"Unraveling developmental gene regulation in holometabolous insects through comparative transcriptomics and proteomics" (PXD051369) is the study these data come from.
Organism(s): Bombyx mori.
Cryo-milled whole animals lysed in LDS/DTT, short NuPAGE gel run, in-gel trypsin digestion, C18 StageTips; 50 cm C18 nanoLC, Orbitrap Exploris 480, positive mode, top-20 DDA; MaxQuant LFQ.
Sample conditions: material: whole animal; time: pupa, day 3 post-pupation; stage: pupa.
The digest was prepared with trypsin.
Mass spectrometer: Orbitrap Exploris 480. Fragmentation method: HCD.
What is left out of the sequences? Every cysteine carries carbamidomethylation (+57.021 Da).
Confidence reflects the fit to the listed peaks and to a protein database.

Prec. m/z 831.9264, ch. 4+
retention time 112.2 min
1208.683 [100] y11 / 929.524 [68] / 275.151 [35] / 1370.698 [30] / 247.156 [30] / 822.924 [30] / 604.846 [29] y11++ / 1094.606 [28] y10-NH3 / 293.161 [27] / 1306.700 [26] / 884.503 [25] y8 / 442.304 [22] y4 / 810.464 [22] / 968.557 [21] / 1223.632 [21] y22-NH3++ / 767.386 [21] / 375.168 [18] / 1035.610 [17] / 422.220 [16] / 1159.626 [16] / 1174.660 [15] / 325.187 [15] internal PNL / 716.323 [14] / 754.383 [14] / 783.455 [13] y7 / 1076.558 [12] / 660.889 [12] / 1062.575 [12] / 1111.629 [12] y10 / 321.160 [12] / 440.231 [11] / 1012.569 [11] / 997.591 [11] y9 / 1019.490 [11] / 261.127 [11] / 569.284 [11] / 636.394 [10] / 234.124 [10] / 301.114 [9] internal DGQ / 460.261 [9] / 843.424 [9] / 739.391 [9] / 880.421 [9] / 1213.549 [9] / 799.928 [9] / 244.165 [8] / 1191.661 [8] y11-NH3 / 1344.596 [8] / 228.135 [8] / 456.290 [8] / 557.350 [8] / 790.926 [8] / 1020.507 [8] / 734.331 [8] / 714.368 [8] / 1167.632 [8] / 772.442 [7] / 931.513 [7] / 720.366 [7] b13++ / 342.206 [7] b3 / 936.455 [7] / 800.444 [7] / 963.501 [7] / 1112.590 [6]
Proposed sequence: LLDNGADYLHLDVMDGQFVPNLTFGHPVVK (prob. 0.90)
Elemental formula: C152H230N38O44S
Calculated mass: 3323.6649 Da
Precursor mass error: +3.5 ppm
Explained intensity: 30%
Bond coverage: 8 of 29
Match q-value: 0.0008
Source protein: Ribulose-phosphate 3-epimerase (A0A8R2ANP5)
Species: Bombyx mori
Neutral mass: 3323.676 Da